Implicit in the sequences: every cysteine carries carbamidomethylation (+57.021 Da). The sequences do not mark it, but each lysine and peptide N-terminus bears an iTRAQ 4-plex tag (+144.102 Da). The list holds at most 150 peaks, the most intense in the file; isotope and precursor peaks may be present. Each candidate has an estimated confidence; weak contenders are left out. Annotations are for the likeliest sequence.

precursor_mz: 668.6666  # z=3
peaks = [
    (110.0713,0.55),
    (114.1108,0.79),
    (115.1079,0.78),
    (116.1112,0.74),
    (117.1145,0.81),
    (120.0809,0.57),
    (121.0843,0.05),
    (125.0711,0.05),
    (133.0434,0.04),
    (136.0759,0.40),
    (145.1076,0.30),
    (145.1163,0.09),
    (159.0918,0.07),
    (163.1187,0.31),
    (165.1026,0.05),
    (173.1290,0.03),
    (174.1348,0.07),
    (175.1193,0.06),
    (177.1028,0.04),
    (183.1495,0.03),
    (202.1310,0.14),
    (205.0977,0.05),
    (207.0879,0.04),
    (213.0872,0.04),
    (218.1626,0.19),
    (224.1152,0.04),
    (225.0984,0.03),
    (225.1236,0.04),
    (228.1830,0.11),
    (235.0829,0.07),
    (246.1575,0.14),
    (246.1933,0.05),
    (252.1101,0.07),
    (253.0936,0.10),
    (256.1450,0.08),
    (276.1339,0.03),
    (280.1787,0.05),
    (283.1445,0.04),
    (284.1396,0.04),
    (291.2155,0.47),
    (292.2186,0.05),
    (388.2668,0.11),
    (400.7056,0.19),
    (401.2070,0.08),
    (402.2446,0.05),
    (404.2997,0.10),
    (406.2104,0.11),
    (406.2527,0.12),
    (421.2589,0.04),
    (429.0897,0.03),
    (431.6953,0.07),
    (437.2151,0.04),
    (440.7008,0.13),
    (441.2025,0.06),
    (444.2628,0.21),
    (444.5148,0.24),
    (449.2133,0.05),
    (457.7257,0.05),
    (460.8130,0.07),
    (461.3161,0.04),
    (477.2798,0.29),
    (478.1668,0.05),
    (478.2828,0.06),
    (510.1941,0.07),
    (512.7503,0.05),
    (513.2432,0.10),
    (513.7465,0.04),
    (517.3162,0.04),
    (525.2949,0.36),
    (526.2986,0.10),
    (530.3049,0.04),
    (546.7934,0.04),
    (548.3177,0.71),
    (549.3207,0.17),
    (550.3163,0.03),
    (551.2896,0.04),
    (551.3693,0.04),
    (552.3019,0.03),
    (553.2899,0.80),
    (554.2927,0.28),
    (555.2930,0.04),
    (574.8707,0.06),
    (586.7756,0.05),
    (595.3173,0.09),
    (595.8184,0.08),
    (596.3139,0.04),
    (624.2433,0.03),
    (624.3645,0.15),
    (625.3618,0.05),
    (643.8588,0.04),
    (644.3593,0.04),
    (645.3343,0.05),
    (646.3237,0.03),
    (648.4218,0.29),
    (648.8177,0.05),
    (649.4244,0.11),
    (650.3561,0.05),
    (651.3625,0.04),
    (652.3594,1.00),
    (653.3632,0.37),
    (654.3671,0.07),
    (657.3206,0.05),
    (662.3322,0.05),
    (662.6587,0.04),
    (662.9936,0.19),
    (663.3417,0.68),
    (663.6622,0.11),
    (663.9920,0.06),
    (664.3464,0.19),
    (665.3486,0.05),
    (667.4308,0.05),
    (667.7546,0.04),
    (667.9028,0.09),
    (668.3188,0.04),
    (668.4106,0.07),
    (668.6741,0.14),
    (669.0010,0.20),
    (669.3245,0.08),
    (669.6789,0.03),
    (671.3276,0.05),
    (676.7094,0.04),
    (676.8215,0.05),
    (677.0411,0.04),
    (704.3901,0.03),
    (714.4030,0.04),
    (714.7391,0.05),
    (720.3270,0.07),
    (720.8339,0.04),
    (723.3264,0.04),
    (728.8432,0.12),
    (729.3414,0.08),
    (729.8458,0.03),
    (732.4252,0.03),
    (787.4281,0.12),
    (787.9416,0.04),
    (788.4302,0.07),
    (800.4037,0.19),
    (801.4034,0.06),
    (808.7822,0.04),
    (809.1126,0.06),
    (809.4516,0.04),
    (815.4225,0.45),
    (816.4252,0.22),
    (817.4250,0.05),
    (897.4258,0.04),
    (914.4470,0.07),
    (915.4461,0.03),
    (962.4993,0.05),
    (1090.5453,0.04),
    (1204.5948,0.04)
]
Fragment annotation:
* 291.2155 = y(1) +K
* 477.2798 = y(3) +AD
* 548.3177 = y(4) +A
* 663.3417 = y(5) +D
* 800.4037 = y(6) +H
* 400.7056 = y(6)++
* 914.4470 = y(7) +N
* 457.7257 = y(7)++
* 676.8215 = y(10)++ +YFQ
* 202.1310 = b(1) +G
* 553.2899 = b(4) +FGF
* 652.3594 = b(5) +V
* 815.4225 = b(6) +Y
* 962.4993 = b(7) +F
* 1090.5453 = b(8) +Q
* 1204.5948 = b(9) +N
* 671.3276 = b(10)++ +H
* 728.8432 = b(11)++ +D
* 530.3049 = y(4)-H2O
* 645.3343 = y(5)-H2O
* 646.3237 = y(5)-NH3
* 897.4258 = y(7)-NH3
* 449.2133 = y(7)-NH3++
* 512.7503 = y(8)-H2O++
* 513.2432 = y(8)-NH3++
* 586.7756 = y(9)-NH3++
* 720.3270 = b(11)-NH3++
* 174.1348 = a(1)
* 525.2949 = a(4)
* 624.3645 = a(5)
* 787.4281 = a(6)
* 662.6587 = p-H2O+++
* 662.9936 = p-NH3+++
* 668.6741 = p+++
* 177.1028 = int. FG-CO
* 205.0977 = int. FG
* 224.1152 = int. NH-CO
* 225.0984 = int. HD-CO
* 252.1101 = int. NH
* 253.0936 = int. HD
* 276.1339 = int. FQ
* 110.0713 = immonium H
* 120.0809 = immonium F
* 136.0759 = immonium Y
* 145.1076 = whole tag
* 114.1108 = reporter ion
* 115.1079 = reporter ion
* 116.1112 = reporter ion
* 117.1145 = reporter ion
* 121.0843 = immonium F M+1
* 292.2186 = y(1) M+1
* 401.2070 = y(6)++ M+1
* 478.2828 = y(3) M+1
* 513.7465 = y(8)-NH3++ M+1
* 526.2986 = a(4) M+1
* 549.3207 = y(4) M+1
* 550.3163 = y(4) M+2
* 554.2927 = b(4) M+1
* 555.2930 = b(4) M+2
* 625.3618 = a(5) M+1
* 653.3632 = b(5) M+1
* 654.3671 = b(5) M+2
* 664.3464 = y(5) M+1
* 665.3486 = y(5) M+2
* 669.0010 = p+++ M+1
* 669.3245 = p+++ M+2
* 720.8339 = b(11)-NH3++ M+1
* 729.3414 = b(11)++ M+1
* 729.8458 = b(11)++ M+2
* 788.4302 = a(6) M+1
* 801.4034 = y(6) M+1
* 816.4252 = b(6) M+1
* 817.4250 = b(6) M+2
* 915.4461 = y(7) M+1
Peptide call: GFGFVYFQNHDAADK, 99%
Modified residues: only the fixed ones
Monoisotopic mass: 2002.9781 Da
Bond coverage: 11 of 14
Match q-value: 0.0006
Taxon: Homo sapiens

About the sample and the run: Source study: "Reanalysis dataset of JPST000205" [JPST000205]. The origin of the sample is Homo sapiens. Conditions of this sample: strain: HCT116; material: cells; health: colorectal cancer; itraq mix: metastatic clone (116, 117) vs non-metastatic parent clone (114, 115). Proteolysis was carried out with trypsin. For these measurements the instrument was LTQ Orbitrap Velos.